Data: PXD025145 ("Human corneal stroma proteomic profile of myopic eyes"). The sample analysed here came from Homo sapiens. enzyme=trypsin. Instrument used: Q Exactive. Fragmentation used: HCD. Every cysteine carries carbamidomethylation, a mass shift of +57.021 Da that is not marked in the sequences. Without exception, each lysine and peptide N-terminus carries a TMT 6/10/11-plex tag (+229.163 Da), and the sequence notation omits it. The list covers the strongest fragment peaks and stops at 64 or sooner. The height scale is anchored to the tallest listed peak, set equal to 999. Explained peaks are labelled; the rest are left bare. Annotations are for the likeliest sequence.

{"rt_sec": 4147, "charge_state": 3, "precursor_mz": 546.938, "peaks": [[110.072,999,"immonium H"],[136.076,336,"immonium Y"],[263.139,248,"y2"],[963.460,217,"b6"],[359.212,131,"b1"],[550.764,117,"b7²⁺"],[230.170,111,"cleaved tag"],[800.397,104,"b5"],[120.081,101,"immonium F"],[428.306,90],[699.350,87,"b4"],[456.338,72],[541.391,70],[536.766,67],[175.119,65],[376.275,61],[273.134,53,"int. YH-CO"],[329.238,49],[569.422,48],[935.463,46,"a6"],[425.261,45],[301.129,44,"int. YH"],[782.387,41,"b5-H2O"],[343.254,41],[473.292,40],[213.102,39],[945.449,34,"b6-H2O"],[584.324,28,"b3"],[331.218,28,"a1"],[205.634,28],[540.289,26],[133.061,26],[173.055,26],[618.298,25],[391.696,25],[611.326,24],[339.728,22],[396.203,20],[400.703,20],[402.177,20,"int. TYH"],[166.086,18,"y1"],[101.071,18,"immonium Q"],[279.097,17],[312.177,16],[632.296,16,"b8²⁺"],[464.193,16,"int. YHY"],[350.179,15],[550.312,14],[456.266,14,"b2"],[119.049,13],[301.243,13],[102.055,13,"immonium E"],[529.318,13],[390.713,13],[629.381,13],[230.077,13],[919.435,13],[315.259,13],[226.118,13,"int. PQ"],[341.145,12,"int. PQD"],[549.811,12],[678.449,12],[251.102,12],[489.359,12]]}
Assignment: EPQDTYHYLPF
Match probability: 0.99
Modified residues: only the fixed ones; Formula: C75[13C]4H108N15[15N]O22; Calculated monoisotopic mass: 1637.7929 Da; Bonds covered: 10 of 10; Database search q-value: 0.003; From protein: Clusterin (CLU, P10909); Species: Homo sapiens; Observed mass: 1637.792 Da; Residues whose order the peaks leave open: none